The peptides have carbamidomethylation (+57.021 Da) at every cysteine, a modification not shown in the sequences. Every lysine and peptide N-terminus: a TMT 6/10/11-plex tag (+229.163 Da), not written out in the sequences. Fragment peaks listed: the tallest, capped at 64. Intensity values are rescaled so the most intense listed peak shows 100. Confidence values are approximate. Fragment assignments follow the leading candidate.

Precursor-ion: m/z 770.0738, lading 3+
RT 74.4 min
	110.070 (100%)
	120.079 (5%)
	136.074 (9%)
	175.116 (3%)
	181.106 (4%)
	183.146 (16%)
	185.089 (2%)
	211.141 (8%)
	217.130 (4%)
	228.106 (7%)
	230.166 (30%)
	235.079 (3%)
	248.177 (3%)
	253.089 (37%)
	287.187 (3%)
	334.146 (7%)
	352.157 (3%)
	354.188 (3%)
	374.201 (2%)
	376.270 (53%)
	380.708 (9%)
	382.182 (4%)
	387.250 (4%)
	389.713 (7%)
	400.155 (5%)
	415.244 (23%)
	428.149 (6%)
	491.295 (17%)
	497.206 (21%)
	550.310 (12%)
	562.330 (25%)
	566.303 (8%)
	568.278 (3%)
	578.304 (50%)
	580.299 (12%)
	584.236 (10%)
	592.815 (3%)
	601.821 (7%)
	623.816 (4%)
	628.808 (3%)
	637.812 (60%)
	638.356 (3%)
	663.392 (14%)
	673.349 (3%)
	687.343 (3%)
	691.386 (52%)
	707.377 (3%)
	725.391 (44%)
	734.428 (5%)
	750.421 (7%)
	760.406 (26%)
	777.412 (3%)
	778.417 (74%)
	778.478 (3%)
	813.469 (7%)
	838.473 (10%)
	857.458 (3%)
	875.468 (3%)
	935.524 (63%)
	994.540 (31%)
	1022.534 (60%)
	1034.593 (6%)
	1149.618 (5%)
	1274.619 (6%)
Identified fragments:
y1	376.27
y2	491.30
y3	562.33
y4	725.39
y5	838.47
y6	935.52
y7	1034.59
y8	1149.62
b1	287.19
b2	415.24
b3	578.30
b4	691.39
b5	778.42
b6	875.47
b7	1022.53
b8²⁺	580.30
b9	1274.62
b9²⁺	637.81
b10²⁺	687.34
y4-H2O	707.38
y8-H2O²⁺	566.30
b5-H2O	760.41
b6-H2O	857.46
b9-H2O²⁺	628.81
a2	387.25
a3	550.31
a4	663.39
a5	750.42
a7	994.54
internal-PI-CO	183.15
internal-SP	185.09
internal-PI	211.14
internal-HD	253.09
internal-HDV	352.16
internal-PIY	374.20
internal-PFH	382.18
internal-FHD	400.16
internal-PFHD	497.21
imm(H)	110.07
imm(F)	120.08
imm(Y)	136.07
whole tag	230.17
Top candidate: GQYISPFHDVPIYADK
Probability: 99%
Modifications: only the fixed ones
Share of listed intensity explained: 90%
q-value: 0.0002
Protein: Inorganic pyrophosphatase (Ppa1, Q9D819)
Position in protein: 26-41
Measured neutral mass: 2307.200 Da
Order taken from the database: none

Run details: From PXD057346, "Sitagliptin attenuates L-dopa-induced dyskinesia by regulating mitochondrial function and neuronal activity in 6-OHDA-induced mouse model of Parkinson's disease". Sample from Mus musculus. Experimental condition: run type: fraction series; material: striatum; mixed conditions: vehicle + L-dopa and sitagliptin + L-dopa; fraction: fraction 07. Protease used: trypsin. The peptide ions were fragmented by HCD; the mass spectrometer was Orbitrap Exploris 240.